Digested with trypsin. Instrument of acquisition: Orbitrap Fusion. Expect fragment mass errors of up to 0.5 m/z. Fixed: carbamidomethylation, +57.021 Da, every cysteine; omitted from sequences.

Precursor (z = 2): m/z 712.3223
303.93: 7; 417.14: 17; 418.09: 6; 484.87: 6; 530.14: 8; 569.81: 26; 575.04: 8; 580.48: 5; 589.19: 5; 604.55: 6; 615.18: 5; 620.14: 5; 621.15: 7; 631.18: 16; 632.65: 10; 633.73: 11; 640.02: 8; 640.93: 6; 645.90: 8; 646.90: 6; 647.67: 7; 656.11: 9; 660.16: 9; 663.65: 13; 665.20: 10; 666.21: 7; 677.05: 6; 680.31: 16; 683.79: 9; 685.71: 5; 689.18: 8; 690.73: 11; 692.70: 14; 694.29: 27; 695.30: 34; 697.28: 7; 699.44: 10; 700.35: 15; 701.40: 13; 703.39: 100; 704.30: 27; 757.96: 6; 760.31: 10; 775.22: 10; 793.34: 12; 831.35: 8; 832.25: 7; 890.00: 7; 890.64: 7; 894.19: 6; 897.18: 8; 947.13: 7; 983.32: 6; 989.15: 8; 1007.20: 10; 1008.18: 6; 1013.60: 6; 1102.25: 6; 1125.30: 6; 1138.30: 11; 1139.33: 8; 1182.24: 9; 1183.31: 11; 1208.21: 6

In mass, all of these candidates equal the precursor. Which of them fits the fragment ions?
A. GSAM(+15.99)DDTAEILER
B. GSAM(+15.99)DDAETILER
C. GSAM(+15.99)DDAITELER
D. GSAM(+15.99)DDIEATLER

It is B, GSAM(+15.99)DDAETILER.

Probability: 99%
Annotation: 703.39: precursor-H2O^2+ | 417.14: y3 | 631.18: y5 | 793.34: b8 | 760.31: y6 | 1007.20: b10 | 775.22: b8-H2O | 683.79: y12^2+ | 575.04: b6-H2O | 530.14: y4 | 831.35: y7 | 303.93: y2 | 894.19: b9 | 1102.25: b11-H2O | 1008.18: b10 isotope | 418.09: y3 isotope